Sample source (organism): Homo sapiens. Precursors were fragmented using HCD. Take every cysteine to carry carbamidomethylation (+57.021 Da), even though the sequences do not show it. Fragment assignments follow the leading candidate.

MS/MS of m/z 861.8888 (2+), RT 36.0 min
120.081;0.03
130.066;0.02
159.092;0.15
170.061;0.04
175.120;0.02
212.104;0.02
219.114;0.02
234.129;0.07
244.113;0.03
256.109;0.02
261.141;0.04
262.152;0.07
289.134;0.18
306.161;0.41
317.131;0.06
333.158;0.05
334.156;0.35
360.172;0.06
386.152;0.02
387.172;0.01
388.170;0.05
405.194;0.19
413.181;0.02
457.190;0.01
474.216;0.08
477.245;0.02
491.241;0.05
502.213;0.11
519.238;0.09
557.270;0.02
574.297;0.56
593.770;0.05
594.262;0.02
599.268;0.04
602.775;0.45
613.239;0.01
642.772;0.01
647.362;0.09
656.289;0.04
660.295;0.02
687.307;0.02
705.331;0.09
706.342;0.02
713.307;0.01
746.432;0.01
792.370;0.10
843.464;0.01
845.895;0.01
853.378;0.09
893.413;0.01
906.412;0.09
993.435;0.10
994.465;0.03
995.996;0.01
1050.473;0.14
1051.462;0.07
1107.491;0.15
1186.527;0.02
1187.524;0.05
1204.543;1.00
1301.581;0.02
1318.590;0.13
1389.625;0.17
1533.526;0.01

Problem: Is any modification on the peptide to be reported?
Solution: No, none to report.

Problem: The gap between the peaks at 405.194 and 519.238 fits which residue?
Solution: With a residue mass of 114.043, asparagine (N) matches the gap of 114.044.

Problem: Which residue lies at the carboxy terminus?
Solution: Arginine, R.

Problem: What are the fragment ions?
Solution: 175.120 y1, 262.152 y2, 477.245 y4, 574.297 y5, 792.370 y7, 906.412 y8, 1050.473 y10, 1107.491 y11, 1204.543 y12, 602.775 y12^2+, 1318.590 y13, 1389.625 y14, 334.156 b2, 405.194 b3, 519.238 b4, 557.270 y5-NH3, 1186.527 y12-H2O, 1187.524 y12-NH3, 593.770 y12-H2O^2+, 594.262 y12-NH3^2+, 502.213 b4-NH3, 599.268 b5-NH3, 656.289 b6-NH3, 713.307 b7-NH3, 306.161 a2, 491.241 a4, 853.378 prec-NH3^2+, 212.104 internal NP, 219.114 internal FA, 333.158 internal FAN, 413.181 internal PGGSN, 120.081 immonium F, 159.092 immonium W

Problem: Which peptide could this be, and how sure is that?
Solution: WFANPGGSNSMPSQSR, 0.99

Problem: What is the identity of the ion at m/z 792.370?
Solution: That peak, m/z 792.370, is y7: the last 7 residues (SMPSQSR), charge 1+.

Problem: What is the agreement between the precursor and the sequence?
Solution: Calculation gives m/z 861.8863, hence an error of +2.9 ppm.

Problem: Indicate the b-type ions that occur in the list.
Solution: b2, b3 and b4.